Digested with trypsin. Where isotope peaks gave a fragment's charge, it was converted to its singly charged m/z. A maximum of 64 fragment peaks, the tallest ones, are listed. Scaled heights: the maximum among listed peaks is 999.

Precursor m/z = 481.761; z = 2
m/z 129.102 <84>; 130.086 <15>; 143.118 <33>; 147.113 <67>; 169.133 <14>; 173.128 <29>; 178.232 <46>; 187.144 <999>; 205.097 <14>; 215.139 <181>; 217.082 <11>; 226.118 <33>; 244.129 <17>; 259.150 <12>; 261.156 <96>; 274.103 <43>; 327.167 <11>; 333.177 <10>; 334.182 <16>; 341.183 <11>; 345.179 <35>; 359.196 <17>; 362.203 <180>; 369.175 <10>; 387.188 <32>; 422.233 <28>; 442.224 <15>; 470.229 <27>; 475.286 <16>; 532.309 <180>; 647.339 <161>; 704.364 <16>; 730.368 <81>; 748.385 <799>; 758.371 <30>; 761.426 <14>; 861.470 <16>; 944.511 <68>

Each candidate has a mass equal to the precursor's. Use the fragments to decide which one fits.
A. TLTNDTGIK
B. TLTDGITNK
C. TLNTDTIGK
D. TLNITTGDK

Candidate B: TLTDGITNK. Ion types: b and y; matched: 5 for A, 9 for B, 4 for C and 4 for D.

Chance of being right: 99%
Fragment ions:
a(2) 187.144
y(7) 748.385
b(2) 215.139
y(5) 532.309
y(3) 362.203
y(6) 647.339
y(2) 261.156
y(1)-H2O 129.102
y(7)-H2O 730.368
y(1) 147.113
internal TDG 274.103
y(3)-NH3 345.179
internal LTDG 387.188
y(8)-H2O(2+) 422.233
b(5)-H2O 470.229
y(2)-NH3 244.129
y(4) 475.286
y(8) 861.470
y(1)-NH3 130.086
internal TD 217.082